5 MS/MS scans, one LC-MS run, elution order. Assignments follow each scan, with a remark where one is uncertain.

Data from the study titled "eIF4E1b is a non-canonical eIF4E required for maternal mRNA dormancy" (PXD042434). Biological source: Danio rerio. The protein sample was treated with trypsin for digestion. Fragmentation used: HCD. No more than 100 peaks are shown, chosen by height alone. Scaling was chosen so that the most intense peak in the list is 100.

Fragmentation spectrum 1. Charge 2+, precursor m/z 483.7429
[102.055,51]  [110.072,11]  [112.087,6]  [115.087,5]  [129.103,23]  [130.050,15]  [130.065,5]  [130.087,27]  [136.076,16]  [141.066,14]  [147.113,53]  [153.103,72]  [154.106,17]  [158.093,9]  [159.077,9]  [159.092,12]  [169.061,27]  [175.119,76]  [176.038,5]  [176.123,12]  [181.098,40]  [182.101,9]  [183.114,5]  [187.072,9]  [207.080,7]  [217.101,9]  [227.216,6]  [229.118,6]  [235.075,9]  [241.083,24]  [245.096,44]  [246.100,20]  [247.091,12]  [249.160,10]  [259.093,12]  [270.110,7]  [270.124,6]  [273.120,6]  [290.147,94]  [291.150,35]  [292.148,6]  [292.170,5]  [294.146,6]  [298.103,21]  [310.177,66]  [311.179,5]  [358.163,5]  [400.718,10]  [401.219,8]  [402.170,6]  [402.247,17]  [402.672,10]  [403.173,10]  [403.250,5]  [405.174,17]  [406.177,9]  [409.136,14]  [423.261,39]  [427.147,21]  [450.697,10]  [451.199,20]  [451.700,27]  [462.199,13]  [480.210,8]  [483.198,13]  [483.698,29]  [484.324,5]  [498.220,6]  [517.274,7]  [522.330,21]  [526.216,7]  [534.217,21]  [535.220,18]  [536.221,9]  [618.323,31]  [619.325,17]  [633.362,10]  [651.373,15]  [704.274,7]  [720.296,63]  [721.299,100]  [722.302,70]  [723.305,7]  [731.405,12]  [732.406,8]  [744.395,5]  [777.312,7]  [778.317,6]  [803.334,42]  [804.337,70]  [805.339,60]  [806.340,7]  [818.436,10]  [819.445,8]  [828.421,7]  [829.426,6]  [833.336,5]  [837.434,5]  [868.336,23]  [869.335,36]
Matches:
* EGEEVLYK 0.99
PTMs: none; Monoisotopic mass: 965.4706 Da; Precursor mass error: +0.7 ppm; Matched intensity: 22%; Protein: Cytoplasmic dynein 1 heavy chain 1 (dync1h1, Q2LEK1); Order not shown by the fragments: none
Ion assignments:
ion	m/z
a1	102.055
y1-H2O	129.103
y1-NH3	130.087
imm. Y	136.076
y1	147.113
a2	159.077
b2-H2O	169.061
b2	187.072
b3-H2O	298.103
y2	310.177
y2 isotope	311.179
EEV internal	358.163
y3	423.261
b4-H2O	427.147
y4	522.330
b5-H2O	526.216
y5-H2O	633.362
y5	651.373
y7	837.434

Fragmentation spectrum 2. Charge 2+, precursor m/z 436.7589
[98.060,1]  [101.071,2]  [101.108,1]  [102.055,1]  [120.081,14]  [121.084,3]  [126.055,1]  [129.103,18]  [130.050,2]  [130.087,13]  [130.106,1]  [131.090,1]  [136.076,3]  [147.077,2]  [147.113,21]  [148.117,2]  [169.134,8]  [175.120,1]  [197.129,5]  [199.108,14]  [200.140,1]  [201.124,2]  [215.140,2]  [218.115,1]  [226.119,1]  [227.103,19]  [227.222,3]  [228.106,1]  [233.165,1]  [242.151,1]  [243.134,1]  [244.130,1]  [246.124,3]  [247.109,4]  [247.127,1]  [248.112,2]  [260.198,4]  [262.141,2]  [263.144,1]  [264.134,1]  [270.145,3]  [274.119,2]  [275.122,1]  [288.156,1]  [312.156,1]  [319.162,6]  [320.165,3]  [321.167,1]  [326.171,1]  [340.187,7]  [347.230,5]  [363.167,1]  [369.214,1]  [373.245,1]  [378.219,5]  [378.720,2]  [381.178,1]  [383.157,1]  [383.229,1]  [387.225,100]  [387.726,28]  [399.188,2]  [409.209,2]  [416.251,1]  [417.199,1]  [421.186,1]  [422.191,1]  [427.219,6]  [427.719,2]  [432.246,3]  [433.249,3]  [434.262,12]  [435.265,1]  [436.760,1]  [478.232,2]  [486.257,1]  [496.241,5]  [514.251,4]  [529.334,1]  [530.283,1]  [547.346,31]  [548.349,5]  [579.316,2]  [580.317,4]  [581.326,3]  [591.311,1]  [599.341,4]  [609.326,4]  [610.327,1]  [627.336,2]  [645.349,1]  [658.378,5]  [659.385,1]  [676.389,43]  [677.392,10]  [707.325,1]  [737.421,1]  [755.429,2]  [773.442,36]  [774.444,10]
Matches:
* VPELSSLK 0.98
PTMs: none; Monoisotopic mass: 871.5015 Da; Precursor mass error: +2.0 ppm; Matched intensity: 79%; Protein: Uncharacterized protein LOC100136863 precursor (zgc:175136, A0A0R4IMM1); Order not shown by the fragments: none
Ion assignments:
ion	m/z
imm. K	101.108
imm. E	102.055
y1-H2O	129.103
y1-NH3	130.087
y1-H2O isotope	130.106
y1-NH3 isotope	131.090
y1	147.113
y1 isotope	148.117
a2	169.134
b2	197.129
PE-CO internal	199.108
LS internal	201.124
EL-CO internal	215.140
PE internal	227.103
PE internal isotope	228.106
EL internal	243.134
y2	260.198
LSS-H2O internal	270.145
LSS internal	288.156
b3	326.171
PEL internal	340.187
y3	347.230
y7-H2O^2+	378.219
y7-H2O^2+ isotope	378.720
y7^2+	387.225
y7^2+ isotope	387.726
y4-H2O	416.251
ELSS internal	417.199
PELS internal	427.219
y4	434.262
y4 isotope	435.265
precursor^2+	436.760
PELSS internal	514.251
y5-H2O	529.334
y5	547.346
y5 isotope	548.349
PELSSL internal	627.336
y6-H2O	658.378
y6-H2O isotope	659.385
y6	676.389
y6 isotope	677.392
y7-H2O	755.429
y7	773.442
y7 isotope	774.444

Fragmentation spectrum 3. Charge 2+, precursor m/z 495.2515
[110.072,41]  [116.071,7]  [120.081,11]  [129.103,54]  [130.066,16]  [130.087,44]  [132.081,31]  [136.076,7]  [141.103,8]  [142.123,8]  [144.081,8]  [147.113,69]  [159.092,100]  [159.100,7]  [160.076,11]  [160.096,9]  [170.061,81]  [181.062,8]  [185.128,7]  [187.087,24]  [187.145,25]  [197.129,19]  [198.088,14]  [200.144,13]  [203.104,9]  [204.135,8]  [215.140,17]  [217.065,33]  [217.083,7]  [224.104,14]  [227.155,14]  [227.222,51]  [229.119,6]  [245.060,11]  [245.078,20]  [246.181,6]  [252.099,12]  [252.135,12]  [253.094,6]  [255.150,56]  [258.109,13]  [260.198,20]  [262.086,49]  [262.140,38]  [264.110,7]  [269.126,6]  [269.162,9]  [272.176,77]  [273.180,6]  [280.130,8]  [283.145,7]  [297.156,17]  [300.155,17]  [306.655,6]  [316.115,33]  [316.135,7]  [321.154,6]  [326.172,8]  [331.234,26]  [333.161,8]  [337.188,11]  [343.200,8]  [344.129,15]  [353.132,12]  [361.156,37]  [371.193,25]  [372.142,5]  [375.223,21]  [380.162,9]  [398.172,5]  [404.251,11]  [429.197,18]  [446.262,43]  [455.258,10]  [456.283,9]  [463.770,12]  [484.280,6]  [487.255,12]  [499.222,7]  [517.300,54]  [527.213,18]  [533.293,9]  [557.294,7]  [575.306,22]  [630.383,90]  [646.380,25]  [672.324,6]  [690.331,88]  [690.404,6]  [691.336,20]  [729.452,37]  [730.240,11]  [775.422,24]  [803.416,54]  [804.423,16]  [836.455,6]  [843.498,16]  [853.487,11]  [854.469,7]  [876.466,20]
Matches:
* WIDEALDK 0.99
PTMs: none; Monoisotopic mass: 988.4866 Da; Precursor mass error: +1.9 ppm; Matched intensity: 36%; Protein: Protein phosphatase 1 regulatory subunit 14A (ppp1r14aa, Q567W8); Order not shown by the fragments: none
Ion assignments:
ion	m/z
y1-H2O	129.103
y1-NH3	130.087
y1	147.113
imm. W	159.092
imm. W isotope	160.096
y2	262.140
a2	272.176
a2 isotope	273.180
ALD internal	300.155
DEA internal	316.115
y3	375.223
IDEA internal	429.197
y4	446.262
y5-H2O	557.294
y5	575.306
y6-H2O	672.324
y6	690.331
y6 isotope	691.336
y7	803.416
y7 isotope	804.423
Apparently also in the isolation window: M[+15.9949]NVLADALK [z=2] - y2 260.198, b2 262.086, y3 331.234, b3 361.156, y5 517.300, y6 630.383, y7 729.452, y8 843.498

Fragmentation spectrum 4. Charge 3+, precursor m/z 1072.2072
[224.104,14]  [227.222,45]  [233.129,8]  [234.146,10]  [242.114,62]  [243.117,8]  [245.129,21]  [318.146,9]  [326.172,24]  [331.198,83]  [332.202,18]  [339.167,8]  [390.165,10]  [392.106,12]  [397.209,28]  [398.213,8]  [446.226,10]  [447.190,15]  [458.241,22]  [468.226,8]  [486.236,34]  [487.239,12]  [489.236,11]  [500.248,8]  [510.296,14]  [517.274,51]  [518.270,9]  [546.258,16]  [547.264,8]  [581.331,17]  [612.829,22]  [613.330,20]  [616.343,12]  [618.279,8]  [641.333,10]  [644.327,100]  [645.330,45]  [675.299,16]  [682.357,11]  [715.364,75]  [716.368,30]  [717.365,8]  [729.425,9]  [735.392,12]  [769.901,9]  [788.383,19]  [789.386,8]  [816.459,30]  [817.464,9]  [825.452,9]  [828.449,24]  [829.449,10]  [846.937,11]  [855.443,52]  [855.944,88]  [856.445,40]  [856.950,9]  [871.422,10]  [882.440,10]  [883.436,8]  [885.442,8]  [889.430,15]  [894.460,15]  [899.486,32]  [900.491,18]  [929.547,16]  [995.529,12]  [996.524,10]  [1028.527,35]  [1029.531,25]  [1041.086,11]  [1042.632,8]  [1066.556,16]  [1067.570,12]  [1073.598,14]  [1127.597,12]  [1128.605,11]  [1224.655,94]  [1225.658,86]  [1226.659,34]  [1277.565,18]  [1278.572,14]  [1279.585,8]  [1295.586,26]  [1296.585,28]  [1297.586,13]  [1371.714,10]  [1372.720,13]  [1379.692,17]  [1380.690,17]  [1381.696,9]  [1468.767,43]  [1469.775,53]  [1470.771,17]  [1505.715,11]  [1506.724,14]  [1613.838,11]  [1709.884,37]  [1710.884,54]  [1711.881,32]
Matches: unknown

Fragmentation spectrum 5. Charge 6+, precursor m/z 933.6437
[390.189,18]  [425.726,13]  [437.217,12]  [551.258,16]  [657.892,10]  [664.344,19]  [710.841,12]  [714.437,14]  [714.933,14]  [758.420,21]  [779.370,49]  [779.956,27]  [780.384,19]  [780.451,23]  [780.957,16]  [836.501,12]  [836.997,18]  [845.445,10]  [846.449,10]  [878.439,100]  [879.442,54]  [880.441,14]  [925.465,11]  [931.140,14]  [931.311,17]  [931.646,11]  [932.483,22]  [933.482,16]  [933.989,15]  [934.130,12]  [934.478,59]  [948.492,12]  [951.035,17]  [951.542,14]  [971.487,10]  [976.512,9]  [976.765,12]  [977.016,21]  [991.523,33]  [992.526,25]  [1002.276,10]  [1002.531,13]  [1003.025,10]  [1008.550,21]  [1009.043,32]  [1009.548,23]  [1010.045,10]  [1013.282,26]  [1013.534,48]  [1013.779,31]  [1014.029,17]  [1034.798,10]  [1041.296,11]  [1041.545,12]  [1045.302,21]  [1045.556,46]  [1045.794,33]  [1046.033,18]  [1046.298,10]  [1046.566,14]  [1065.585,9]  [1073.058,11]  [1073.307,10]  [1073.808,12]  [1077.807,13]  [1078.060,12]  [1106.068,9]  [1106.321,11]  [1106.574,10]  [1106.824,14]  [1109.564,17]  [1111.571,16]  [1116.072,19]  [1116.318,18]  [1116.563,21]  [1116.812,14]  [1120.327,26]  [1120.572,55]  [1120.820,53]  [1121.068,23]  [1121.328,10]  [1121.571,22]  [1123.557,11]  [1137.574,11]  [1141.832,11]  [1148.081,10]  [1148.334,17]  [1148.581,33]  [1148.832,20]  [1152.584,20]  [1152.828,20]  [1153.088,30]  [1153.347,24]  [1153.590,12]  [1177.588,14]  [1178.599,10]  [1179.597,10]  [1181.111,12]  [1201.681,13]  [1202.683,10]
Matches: no confident match